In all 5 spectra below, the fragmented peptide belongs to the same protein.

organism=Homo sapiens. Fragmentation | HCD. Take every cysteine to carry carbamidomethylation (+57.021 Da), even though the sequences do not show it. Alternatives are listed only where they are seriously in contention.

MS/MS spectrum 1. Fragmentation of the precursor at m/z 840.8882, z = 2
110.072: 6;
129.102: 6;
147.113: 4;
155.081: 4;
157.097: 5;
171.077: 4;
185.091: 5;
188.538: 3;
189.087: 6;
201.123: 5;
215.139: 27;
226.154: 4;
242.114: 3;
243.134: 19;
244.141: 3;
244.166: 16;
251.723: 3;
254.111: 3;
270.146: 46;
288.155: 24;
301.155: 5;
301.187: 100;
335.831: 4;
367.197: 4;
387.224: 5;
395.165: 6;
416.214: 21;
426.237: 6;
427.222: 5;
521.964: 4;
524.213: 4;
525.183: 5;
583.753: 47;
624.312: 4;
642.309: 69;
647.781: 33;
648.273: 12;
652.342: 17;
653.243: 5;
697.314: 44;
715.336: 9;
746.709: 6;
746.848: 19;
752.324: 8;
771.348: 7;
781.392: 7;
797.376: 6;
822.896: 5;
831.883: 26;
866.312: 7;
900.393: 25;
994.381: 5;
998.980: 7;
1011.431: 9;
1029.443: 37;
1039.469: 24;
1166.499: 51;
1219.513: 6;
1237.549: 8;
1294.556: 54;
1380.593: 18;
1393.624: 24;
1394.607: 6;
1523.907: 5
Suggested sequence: STVVGAHEEEPEDGPK [0.99]
Matched peaks: [(301.187, "y3"), (642.309, "y6"), (1294.556, "y12"), (1166.499, "y10"), (583.753, "y10^2+"), (270.146, "b3-18"), (697.314, "y13^2+"), (1029.443, "y9"), (647.781, "y12^2+"), (831.883, "prec-18^2+"), (900.393, "y8"), (288.155, "b3"), (1393.624, "y13"), (1039.469, "b10"), (416.214, "y4"), (746.848, "y14^2+"), (1380.593, "b13"), (652.342, "b7"), (244.166, "y2"), (1011.431, "y9-18"), (771.348, "y7"), (781.392, "b8"), (797.376, "y15^2+"), (129.102, "y1-18"), (395.165, "int GAHE"), (110.072, "imm(H)"), (189.087, "b2"), (426.237, "b5-18"), (1219.513, "y11-18"), (387.224, "b4"), (201.123, "int TV"), (157.097, "int VG"), (226.154, "y2-18"), (171.077, "b2-18"), (155.081, "int GP"), (147.113, "y1")]

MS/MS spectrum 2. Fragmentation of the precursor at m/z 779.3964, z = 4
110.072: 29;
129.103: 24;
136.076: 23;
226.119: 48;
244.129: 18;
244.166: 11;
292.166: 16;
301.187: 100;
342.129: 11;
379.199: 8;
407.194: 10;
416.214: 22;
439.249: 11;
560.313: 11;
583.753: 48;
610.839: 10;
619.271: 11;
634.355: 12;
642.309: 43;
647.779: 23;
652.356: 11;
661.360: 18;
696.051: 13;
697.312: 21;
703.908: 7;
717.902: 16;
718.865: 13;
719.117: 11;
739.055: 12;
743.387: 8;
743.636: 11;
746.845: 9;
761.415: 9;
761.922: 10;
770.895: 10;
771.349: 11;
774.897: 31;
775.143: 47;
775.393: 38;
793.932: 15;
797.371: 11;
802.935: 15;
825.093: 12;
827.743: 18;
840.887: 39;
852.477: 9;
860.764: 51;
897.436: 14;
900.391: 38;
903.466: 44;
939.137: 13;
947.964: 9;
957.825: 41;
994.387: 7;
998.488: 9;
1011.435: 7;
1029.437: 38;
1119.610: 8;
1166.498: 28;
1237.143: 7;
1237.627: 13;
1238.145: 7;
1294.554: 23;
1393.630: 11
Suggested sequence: GSVYKVSRLETTISTVVGAHEEEPEDGPK [0.99]
Matched peaks: [(301.187, "y3"), (860.764, "y24^3+"), (226.119, "b3-18"), (583.753, "y10^2+"), (775.143, "prec-17^4+"), (903.466, "y25^3+"), (642.309, "y6"), (957.825, "y26^3+"), (840.887, "y16^2+"), (900.391, "y8"), (775.393, "prec-17^4+ isotope"), (1029.437, "y9"), (774.897, "prec-18^4+"), (110.072, "imm(H)"), (1166.498, "y10"), (129.103, "y1-18"), (1294.554, "y12"), (136.076, "imm(Y)"), (647.779, "y12^2+"), (416.214, "y4"), (697.312, "y13^2+"), (661.360, "b12^2+"), (827.743, "y23^3+"), (244.129, "b3"), (292.166, "int YK"), (717.902, "b13^2+"), (802.935, "b15-18^2+"), (897.436, "y17^2+"), (696.051, "b20^3+"), (634.355, "b6"), (825.093, "b23^3+"), (739.055, "b21^3+"), (342.129, "int PED"), (439.249, "b8^2+"), (771.349, "y7"), (619.271, "y11^2+"), (1393.630, "y13"), (743.636, "y27^4+ isotope"), (560.313, "b10^2+"), (652.356, "b12-18^2+"), (797.371, "y15^2+"), (244.166, "y2"), (407.194, "b4"), (610.839, "b11^2+"), (761.922, "b14^2+ isotope"), (761.415, "b14^2+"), (998.488, "y19^2+"), (947.964, "y18^2+"), (746.845, "y14^2+"), (852.477, "b16-18^2+"), (743.387, "y27^4+"), (379.199, "a4"), (1119.610, "b10"), (1237.143, "b23^2+"), (1011.435, "y9-18")]

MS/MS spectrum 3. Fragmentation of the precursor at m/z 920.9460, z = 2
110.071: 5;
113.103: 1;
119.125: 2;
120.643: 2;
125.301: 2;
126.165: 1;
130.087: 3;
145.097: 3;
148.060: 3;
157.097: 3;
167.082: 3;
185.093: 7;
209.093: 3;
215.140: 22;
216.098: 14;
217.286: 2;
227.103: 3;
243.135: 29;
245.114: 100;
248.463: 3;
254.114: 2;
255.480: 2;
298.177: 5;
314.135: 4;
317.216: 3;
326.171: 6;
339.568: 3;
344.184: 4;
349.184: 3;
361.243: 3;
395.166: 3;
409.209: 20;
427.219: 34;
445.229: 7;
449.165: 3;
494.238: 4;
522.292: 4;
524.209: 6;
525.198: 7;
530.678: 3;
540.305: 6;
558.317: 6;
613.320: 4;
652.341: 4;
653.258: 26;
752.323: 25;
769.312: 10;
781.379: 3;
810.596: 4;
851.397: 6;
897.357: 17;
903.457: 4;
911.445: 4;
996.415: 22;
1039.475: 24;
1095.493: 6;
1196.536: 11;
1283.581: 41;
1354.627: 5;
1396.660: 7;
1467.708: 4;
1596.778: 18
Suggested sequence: LETTISTVVGAHEEEPE [0.99]
Matched peaks: [(245.114, "y2"), (1283.581, "y12"), (427.219, "b4-18"), (243.135, "b2"), (215.140, "a2"), (996.415, "y9"), (1596.778, "b15"), (897.357, "y8"), (1196.536, "y11"), (769.312, "y6"), (445.229, "b4"), (1396.660, "y13"), (525.198, "int HEEE"), (540.305, "b5-18"), (326.171, "b3-18"), (1095.493, "y10"), (558.317, "b5"), (110.071, "imm(H)"), (1467.708, "b14"), (344.184, "b3"), (148.060, "y1"), (395.166, "int GAHE"), (157.097, "int VG"), (227.103, "y2-18")]

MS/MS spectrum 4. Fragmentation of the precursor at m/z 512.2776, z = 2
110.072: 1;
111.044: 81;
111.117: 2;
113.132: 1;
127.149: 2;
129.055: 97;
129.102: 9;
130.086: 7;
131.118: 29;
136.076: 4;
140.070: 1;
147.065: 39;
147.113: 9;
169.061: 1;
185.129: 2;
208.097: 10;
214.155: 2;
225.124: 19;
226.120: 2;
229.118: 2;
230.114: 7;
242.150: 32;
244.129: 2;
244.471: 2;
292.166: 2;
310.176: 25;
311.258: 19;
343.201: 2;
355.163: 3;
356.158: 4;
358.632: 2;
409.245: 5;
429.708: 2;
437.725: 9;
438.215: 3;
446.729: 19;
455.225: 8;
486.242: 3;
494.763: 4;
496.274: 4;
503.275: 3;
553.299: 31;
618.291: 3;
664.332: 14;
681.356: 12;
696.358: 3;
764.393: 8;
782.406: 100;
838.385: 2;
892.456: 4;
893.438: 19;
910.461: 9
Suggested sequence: LQTQGSVYK [0.99]
Matched peaks: [(782.406, "y7"), (242.150, "b2"), (553.299, "y5"), (310.176, "y2"), (893.438, "y8-17"), (446.729, "y8-18^2+"), (225.124, "b2-17"), (664.332, "y6-17"), (681.356, "y6"), (147.113, "y1"), (129.102, "y1-18"), (910.461, "y8"), (764.393, "y7-18"), (230.114, "int QT"), (130.086, "y1-17"), (409.245, "y3"), (496.274, "y4"), (136.076, "imm(Y)"), (892.456, "y8-18"), (503.275, "prec-18^2+"), (214.155, "a2"), (226.120, "int GSV-18"), (292.166, "y2-18"), (343.201, "b3"), (244.129, "int GSV")]

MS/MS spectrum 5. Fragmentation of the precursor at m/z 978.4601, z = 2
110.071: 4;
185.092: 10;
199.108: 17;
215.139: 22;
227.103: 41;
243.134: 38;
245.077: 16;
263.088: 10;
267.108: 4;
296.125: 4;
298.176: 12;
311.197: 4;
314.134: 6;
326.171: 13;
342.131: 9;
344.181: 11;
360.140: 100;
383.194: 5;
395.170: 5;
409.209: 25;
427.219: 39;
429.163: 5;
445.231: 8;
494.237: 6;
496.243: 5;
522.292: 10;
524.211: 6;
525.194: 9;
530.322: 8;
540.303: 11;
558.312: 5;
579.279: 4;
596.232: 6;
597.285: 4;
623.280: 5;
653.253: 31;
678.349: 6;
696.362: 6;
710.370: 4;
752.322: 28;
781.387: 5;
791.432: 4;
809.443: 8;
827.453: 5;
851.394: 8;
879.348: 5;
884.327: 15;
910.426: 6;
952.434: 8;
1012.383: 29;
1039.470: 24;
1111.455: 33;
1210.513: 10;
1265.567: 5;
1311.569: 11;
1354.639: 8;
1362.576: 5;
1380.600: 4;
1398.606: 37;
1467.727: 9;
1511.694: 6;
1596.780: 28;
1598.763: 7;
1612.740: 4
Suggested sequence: LETTISTVVGAHEEEPED [0.99]
Matched peaks: [(360.140, "y3"), (227.103, "int EP"), (427.219, "b4-18"), (243.134, "b2"), (1398.606, "y13"), (1111.455, "y10"), (1012.383, "y9"), (1596.780, "b15"), (215.139, "a2"), (199.108, "int EP-28"), (245.077, "y2-18"), (884.327, "y7"), (326.171, "b3-18"), (1311.569, "y12"), (344.181, "b3"), (540.303, "b5-18"), (263.088, "y2"), (1210.513, "y11"), (342.131, "y3-18"), (1467.727, "b14"), (525.194, "int HEEE"), (445.231, "b4"), (530.322, "a5"), (1511.694, "y14"), (827.453, "b8-18"), (558.312, "b5"), (395.170, "int GAHE"), (1380.600, "y13-18"), (110.071, "imm(H)"), (267.108, "int HE"), (1612.740, "y15")]

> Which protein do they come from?
Substance-P receptor (TACR1, P25103).

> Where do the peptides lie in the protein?
LQTQGSVYK (342-350), GSVYKVSRLETTISTVVGAHEEEPEDGPK (346-374), LETTISTVVGAHEEEPE (354-370), LETTISTVVGAHEEEPED (354-371), STVVGAHEEEPEDGPK (359-374).

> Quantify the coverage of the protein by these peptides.
They cover 33 of 407 residues (8%).